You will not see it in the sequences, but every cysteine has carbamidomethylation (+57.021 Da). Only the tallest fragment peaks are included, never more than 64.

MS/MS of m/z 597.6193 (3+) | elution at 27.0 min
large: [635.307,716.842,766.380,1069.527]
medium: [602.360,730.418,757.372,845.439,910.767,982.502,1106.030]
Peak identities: y(6) = 602.360, y(7) = 730.418, y(8) = 845.439, y(9) = 982.502, y(10) = 1069.527, y(12)++ = 635.307, y(13)++ = 716.842, y(14)++ = 766.380, y(14)-H2O++ = 757.372
First choice: CVVYAESHDQALVGDK
Confidence: confident, 99%
Other contenders: none
PTMs: only the fixed ones
Elemental formula: C76H119N21O27S
Precursor mass error: +3.1 ppm
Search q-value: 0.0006
Residues whose order the peaks leave open: C1-V2, A5-E6, A11-K16

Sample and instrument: The sample was obtained from Arabidopsis thaliana. Recorded for this sample: strain: Col-0; time: 2.5 weeks growth; medium: soil, 16 hour photoperiod. Digestion of the proteins employed trypsin. Note that the instrument was Q Exactive.